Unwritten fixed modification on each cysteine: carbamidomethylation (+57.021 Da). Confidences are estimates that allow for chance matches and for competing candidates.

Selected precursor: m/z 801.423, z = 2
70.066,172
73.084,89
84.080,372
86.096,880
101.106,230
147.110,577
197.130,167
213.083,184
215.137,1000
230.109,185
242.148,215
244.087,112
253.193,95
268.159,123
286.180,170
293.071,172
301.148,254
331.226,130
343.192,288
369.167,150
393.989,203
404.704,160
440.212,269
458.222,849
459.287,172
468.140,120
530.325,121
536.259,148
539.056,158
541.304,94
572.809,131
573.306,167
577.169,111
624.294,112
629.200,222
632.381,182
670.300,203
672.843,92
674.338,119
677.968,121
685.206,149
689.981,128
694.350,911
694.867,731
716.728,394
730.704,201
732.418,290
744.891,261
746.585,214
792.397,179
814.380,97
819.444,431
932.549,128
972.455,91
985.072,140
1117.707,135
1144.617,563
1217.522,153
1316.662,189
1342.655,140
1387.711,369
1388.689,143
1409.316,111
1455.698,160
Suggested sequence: ITAGDPDLSTTAQALK
Confidence: confident
PTMs: none | Molecular formula: C68H116N18O26 | Calculated monoisotopic mass: 1600.8308 Da | Bond coverage: 13 of 15 | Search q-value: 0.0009 | Protein: Indole-3-glycerol phosphate lyase (L484_012558, W9QCL1) | Peptide ends: one end was not made by the enzyme
Labelled peaks:
imm P 70.066
imm K-NH3 84.080
imm L/I 86.096
imm K 101.106
y(1) 147.110
b(2)-H2O 197.130
b(2) 215.137
b(3)-H2O 268.159
b(3) 286.180
TAQ internal 301.148
y(3) 331.226
b(4) 343.192
b(5)-H2O 440.212
b(5) 458.222
y(4) 459.287
y(5) 530.325
y(11)^2+ 572.809
y(11)^2+ isotope 573.306
b(7) 670.300
y(14)^2+ 694.350
y(7) 732.418
y(15)^2+ 744.891
precursor-H2O^2+ 792.397
y(8) 819.444
y(9) 932.549
y(11) 1144.617
y(13) 1316.662
b(14) 1342.655
y(14) 1387.711
b(15) 1455.698

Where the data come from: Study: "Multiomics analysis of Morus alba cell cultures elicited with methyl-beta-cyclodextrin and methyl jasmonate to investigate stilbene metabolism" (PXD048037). The specimen is from Morus alba. The digest was prepared with trypsin. The fragmentation method was CID, and the measurements were made on 6550 iFunnel Q-TOF LC/MS.